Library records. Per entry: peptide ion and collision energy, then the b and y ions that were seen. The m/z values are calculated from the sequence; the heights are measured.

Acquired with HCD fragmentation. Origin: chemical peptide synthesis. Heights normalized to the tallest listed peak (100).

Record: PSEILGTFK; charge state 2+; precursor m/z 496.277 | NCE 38
147.113 90 y1
185.092 53 b2
294.181 52 y2
314.135 47 b3
395.229 31 y3
427.219 26 b4
452.250 61 y4
565.334 70 y5
678.419 40 y6
807.461 21 y7
894.493 100 y8

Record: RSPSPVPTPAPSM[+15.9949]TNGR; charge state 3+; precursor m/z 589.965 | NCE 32
171.100 1 b3^2
175.119 4 y1
263.143 5 b5^2
361.203 1 b7^2
389.679 52 y7^2
411.727 1 b8^2
425.198 4 y8^2
428.225 16 b4
447.231 1 y4
473.724 29 y9^2
524.248 2 y10^2
572.774 5 y11^2
624.346 100 b6
681.298 7 y6
714.351 19 y14^2
778.351 45 y7
806.393 2 y16^2
822.447 25 b8
849.388 12 y8
946.441 33 y9
990.537 7 b10
1144.542 2 y11

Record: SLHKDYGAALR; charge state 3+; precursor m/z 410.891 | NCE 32
175.119 51 y1
180.124 3 y3^2
201.123 13 b2
215.642 4 y4^2
233.642 1 b4^2
244.153 1 y5^2
288.203 36 y2
291.156 5 b5^2
325.685 1 y6^2
338.182 20 b3
359.240 100 y3
372.687 2 b6^2
401.198 2 b7^2
430.277 58 y4
436.717 2 b8^2
447.246 17 y8^2
466.277 3 b4
487.299 92 y5
515.775 62 y9^2
572.317 1 y10^2
581.304 11 b5
650.362 43 y6
744.367 2 b6
765.389 61 y7
801.389 1 b7
872.426 1 b8
893.484 26 y8
943.463 1 b9

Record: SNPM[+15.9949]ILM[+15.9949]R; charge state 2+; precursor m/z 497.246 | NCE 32
175.119 5 y1
202.082 17 b2
274.665 1 y4^2
299.135 1 b3
322.154 4 y2
348.183 1 y5^2
396.709 100 y6^2
435.238 10 y3
446.170 1 b4
453.730 1 y7^2
548.323 16 y4
559.254 1 b5
672.339 1 b6
695.358 8 y5
792.411 16 y6

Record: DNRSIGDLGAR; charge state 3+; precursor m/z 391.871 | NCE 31
175.119 35 y1
193.593 2 b3^2
208.634 4 y4^2
230.077 2 b2
237.109 2 b4^2
246.156 9 y2
303.178 100 y3
386.178 18 b3
416.262 60 y4
472.767 6 y9^2
473.210 36 b4
531.289 15 y5
586.294 7 b5
588.310 40 y6
643.316 20 b6
701.394 2 y7
758.343 44 b7

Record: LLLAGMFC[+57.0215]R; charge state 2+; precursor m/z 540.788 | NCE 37
175.119 15 y1
227.175 71 b2
335.150 4 y2
340.259 7 b3
411.297 1 b4
482.218 12 y3
613.258 9 y4
670.280 75 y5
741.317 100 y6
854.401 98 y7
967.485 13 y8

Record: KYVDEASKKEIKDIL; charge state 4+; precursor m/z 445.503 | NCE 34
132.102 100 y1
245.186 14 y2
292.166 22 b2
382.236 3 y10^3
391.234 36 b3
429.768 2 y7^2
473.933 3 b12^3
488.308 19 y4
493.816 18 y8^2
506.261 80 b4
512.275 13 b13^3
525.285 2 b9^2
537.332 23 y9^2
549.970 3 b14^3
572.850 16 y10^2
589.806 5 b10^2
601.392 8 y5
635.304 23 b5
646.348 13 b11^2
706.341 3 b6
710.396 5 b12^2
730.435 6 y6
744.419 3 y13^2
767.909 6 b13^2
858.529 13 y7
921.468 2 b8
986.624 2 y8
1291.689 1 b11

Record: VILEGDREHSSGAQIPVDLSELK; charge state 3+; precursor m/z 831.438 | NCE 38
147.113 58 y1
213.160 100 b2
260.197 34 y2
326.244 16 b3
389.239 10 y3
450.755 16 y8^2
476.271 38 y4
589.356 39 y5
640.815 29 b12^2
676.334 22 b13^2
704.383 25 y6
740.363 42 b14^2
783.436 10 b7
803.451 15 y7
900.504 99 y8
912.479 18 b8
1049.537 14 b9
1351.660 11 b13

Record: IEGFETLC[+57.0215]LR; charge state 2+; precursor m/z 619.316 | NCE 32
175.119 8 y1
243.134 44 b2
288.203 5 y2
300.155 19 b3
331.686 1 y5^2
396.208 1 y6^2
447.224 1 b4
448.234 15 y3
469.742 1 y7^2
561.318 15 y4
562.774 1 y9^2
576.266 1 b5
662.365 38 y5
677.314 1 b6
791.408 40 y6
938.476 12 y7
995.498 100 y8
1124.541 25 y9

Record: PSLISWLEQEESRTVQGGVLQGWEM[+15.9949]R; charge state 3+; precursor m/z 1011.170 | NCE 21
175.119 10 y1
185.092 11 b2
298.176 45 b3
322.154 13 y2
411.260 58 b4
451.197 17 y3
468.224 10 y7^2
498.292 17 b5
637.276 18 y4
638.809 32 y11^2
684.372 24 b6
688.343 7 y12^2
694.298 67 y5
778.391 12 b13^2
797.456 15 b7
816.917 17 y14^2
822.356 54 y6
828.915 46 b14^2
860.433 29 y15^2
878.449 50 b15^2
924.955 18 y16^2
935.440 66 y7
942.479 80 b16^2
970.989 20 b17^2
989.476 31 y17^2
999.500 54 b18^2
1034.509 16 y8
1049.034 73 b19^2
1053.505 36 y18^2
1091.530 21 y9
1105.576 46 b20^2
1118.027 53 y19^2
1148.552 64 y10
1169.605 65 b21^2
1174.569 59 y20^2
1183.599 12 b10
1198.116 13 b22^2
1267.608 36 y21^2
1276.610 70 y11
1291.156 15 b23^2
1311.124 100 y22^2
1312.642 18 b11
1367.666 31 y23^2
1467.724 11 y25^2

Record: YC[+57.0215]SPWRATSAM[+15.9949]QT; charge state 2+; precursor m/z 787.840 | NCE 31
120.066 6 y1
248.124 60 y2
324.101 100 b2
395.159 44 y3
411.133 35 b3
466.197 8 y4
511.729 1 b8^2
553.229 8 y5
555.245 5 b9^2
582.777 15 y10^2
590.764 14 b10^2
626.293 5 y11^2
654.276 2 y6
664.282 23 b11^2
694.265 2 b5
725.313 4 y7
728.311 5 b12^2
850.366 25 b6
881.415 12 y8
921.404 20 b7
1022.451 57 b8
1067.494 6 y9
1109.483 33 b9
1164.547 64 y10
1180.520 83 b10
1251.579 62 y11
1327.556 77 b11